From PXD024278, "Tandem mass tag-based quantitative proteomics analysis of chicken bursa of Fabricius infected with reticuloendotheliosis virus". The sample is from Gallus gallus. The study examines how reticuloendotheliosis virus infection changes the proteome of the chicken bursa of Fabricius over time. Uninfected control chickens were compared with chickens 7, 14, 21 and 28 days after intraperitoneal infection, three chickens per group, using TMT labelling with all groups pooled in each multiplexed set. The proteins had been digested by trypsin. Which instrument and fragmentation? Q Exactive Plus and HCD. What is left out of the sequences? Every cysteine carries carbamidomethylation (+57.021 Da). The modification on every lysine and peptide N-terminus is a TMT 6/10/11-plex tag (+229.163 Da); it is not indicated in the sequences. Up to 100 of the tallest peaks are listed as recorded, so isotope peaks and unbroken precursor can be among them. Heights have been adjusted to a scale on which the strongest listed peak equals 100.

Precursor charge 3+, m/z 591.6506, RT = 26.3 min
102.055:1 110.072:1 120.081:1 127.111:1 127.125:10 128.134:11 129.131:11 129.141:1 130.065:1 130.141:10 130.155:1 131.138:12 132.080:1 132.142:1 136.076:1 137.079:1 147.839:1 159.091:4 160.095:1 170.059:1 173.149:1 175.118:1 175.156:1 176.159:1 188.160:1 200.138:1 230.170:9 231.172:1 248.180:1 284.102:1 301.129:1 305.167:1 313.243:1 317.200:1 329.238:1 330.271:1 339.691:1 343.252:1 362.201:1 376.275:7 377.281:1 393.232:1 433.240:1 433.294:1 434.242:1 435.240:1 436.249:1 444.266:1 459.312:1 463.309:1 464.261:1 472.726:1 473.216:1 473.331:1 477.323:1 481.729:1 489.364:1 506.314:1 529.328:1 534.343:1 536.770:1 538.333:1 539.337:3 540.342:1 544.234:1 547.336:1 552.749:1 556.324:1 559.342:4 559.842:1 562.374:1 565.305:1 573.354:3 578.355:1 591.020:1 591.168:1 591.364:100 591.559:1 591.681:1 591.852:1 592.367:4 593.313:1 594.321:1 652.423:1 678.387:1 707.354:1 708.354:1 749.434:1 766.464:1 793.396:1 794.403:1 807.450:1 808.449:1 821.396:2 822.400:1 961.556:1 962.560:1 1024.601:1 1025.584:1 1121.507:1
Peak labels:
376.275	y1
539.337	y2
652.423	y3
766.464	y4
317.200	b1
593.313	b3
707.354	b4
821.396	b5
749.434	y4-NH3
793.396	a5
102.055	imm(E)
120.081	imm(F)
136.076	imm(Y)
159.091	imm(W)
230.170	whole tag
127.125	reporter ion
128.134	reporter ion
129.131	reporter ion
129.141	reporter ion
130.141	reporter ion
131.138	reporter ion
132.142	reporter ion M+1
137.079	imm(Y) M+1
160.095	imm(W) M+1
231.172	whole tag M+1
377.281	y1 M+1
540.342	y2 M+1
594.321	b3 M+1
708.354	b4 M+1
794.403	a5 M+1
822.400	b5 M+1
Peptide: SFENNWNIYK
Match confidence: 99%
Elemental formula: C77[13C]8H123N17[15N]2O22
Monoisotopic mass: 1771.9299 Da
Mass error: +0.0 ppm
Share of listed intensity explained: 39%
Bond coverage: 8 of 9
Neutral mass: 1771.930 Da